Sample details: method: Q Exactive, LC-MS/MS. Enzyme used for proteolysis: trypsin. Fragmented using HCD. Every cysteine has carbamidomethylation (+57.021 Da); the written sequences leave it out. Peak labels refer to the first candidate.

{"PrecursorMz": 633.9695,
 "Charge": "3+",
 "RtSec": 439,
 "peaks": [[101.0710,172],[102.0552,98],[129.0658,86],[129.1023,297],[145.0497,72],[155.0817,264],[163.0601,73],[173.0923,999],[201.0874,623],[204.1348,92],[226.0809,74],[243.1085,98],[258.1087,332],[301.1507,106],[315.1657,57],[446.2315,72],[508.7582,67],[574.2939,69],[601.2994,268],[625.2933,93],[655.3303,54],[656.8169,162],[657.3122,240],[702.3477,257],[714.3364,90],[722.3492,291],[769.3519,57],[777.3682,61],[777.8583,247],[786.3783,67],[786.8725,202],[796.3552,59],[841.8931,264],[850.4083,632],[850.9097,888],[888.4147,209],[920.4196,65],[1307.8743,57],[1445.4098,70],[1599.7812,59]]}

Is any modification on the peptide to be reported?
None.

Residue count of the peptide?
Residue count: 19.

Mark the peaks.
204.1348 -> y2, 446.2315 -> y4, 574.2939 -> y5, 702.3477 -> y7, 888.4147 -> y9, 508.7582 -> y10++, 601.2994 -> y12++, 722.3492 -> y14++, 786.3783 -> y15++, 850.4083 -> y17++, 201.0874 -> b2, 258.1087 -> b3, 129.1023 -> y1-H2O, 315.1657 -> y3-NH3, 656.8169 -> y13-NH3++, 777.3682 -> y15-H2O++, 777.8583 -> y15-NH3++, 841.8931 -> y17-NH3++, 173.0923 -> a2, 129.0658 -> int. GA, 243.1085 -> int. QN, 101.0710 -> imm. Q, 102.0552 -> imm. E, 850.9097 -> y17++ M+1

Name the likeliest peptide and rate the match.
AEGAQNQGQKGEGAQNQGK, 99%

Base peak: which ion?
Assignment for m/z 173.0923: a2, i.e. the first 2 residues (AE), charge 1+, minus CO.

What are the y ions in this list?
y2, y4, y5, y7, y9, y10, y12, y14, y15 and y17.

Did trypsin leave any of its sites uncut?
Missed cleavages: 1; C-terminal to K10.

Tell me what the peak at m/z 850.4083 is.
m/z 850.4083: y17++, the last 17 residues (GAQNQGQKGEGAQNQGK), charge 2+.